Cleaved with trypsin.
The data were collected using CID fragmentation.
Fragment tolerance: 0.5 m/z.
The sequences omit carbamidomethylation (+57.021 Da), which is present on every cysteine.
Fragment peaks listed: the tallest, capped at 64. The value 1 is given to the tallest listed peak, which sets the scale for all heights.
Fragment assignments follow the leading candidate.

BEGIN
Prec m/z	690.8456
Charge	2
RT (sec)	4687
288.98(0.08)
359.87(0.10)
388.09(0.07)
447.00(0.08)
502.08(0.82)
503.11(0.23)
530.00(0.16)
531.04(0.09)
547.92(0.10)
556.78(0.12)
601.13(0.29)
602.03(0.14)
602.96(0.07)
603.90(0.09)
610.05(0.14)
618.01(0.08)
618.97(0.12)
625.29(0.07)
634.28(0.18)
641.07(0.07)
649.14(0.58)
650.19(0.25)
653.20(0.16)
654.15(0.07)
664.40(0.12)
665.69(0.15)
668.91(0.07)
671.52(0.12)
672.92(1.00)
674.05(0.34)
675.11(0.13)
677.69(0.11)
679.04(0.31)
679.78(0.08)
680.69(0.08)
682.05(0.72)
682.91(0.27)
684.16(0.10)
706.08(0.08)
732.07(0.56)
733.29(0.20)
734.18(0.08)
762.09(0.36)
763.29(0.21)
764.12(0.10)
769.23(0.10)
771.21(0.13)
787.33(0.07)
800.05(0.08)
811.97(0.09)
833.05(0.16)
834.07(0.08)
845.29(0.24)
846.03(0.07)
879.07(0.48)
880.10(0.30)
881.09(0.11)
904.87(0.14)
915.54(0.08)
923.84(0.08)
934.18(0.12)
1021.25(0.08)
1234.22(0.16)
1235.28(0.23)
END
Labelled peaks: 388.09: y3, 502.08: y4, 649.14: y5, 762.09: y6, 833.05: y7, 934.18: y8, 1021.25: y9, 288.98: b2, 359.87: b3, 447.00: b4, 547.92: b5, 618.97: b6, 732.07: b7, 879.07: b8, 1234.22: b11, 530.00: b5-H2O, 682.05: parent-H2O++, 503.11: y4 isotope, 650.19: y5 isotope, 834.07: y7 isotope, 880.10: b8 isotope
Call: [Acetyl]-MDASTALFNQLK
Match probability: 99%
Next best: none in contention
Mods: acetylation on the N-terminus
Theoretical neutral mass: 1379.6755 Da
Backbone bonds with an ion: 9 of 11
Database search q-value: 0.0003
Neutral mass: 1379.677 Da
Order not fixed by the main ion series: M1-D2, Q10-L11